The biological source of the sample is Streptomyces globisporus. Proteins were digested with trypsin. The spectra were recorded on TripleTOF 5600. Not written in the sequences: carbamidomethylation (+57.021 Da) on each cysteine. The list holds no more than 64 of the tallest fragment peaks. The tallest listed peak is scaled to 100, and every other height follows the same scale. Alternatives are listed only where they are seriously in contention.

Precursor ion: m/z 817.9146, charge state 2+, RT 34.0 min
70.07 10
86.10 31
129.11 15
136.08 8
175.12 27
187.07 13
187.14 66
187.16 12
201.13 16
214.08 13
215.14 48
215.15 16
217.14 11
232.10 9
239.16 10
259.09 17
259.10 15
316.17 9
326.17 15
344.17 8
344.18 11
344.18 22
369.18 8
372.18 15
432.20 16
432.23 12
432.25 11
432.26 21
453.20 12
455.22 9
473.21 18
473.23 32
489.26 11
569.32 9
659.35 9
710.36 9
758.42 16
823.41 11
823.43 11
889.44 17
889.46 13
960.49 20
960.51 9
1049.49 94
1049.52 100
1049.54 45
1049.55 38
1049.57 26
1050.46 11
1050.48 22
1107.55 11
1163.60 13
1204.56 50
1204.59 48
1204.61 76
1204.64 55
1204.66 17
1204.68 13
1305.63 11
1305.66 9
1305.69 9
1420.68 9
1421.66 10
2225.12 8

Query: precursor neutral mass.
Evaluating 2 × (m/z − 1.00728) gives 1633.815 Da.

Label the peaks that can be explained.
70.07 = immonium P; 86.10 = immonium L/I; 175.12 = y1; 187.14 = a2; 215.14 = b2; 326.17 = b3-H2O; 344.18 = b3; 372.18 = LEE internal; 432.26 = y4; 455.22 = b4-H2O; 473.23 = b4; 710.36 = y6; 823.43 = y7; 1049.52 = y9; 1420.68 = y12

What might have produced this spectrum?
{"TLEEIPELYDSAVR": 0.99}

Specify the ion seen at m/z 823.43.
m/z 823.43 is due to y7, that is, the last 7 residues (LYDSAVR), charge 1+.

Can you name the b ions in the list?
b2, b3 and b4.

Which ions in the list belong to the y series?
y1, y4, y6, y7, y9 and y12.

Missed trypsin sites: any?
Zero.